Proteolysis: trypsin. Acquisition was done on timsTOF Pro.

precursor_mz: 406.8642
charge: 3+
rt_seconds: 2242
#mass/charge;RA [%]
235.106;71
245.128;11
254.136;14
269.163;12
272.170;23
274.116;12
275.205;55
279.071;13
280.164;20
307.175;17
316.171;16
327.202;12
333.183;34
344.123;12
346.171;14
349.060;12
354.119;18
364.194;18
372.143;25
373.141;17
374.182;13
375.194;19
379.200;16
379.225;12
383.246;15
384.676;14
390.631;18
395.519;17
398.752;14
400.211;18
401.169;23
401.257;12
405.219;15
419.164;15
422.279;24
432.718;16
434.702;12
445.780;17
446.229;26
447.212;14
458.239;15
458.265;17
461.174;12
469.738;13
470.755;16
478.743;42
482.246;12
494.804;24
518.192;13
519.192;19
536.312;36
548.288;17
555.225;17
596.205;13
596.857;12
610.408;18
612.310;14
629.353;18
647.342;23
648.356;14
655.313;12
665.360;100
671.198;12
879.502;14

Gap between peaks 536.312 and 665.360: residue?
The difference is 129.048, which corresponds to glutamate (E), residue mass 129.043.

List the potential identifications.
DFGSFENFKK (0.99)

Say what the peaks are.
a2 (235.106), y2 (275.205), y5^2+ (333.183), y3 (422.279), y8-H2O^2+ (469.738), y8^2+ (478.743), y4 (536.312), y5-H2O (647.342), y5 (665.360)

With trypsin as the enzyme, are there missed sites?
1 found, after K9.

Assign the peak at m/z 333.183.
The ion y5^2+ gives the peak at m/z 333.183; it corresponds to the last 5 residues (ENFKK), charge 2+.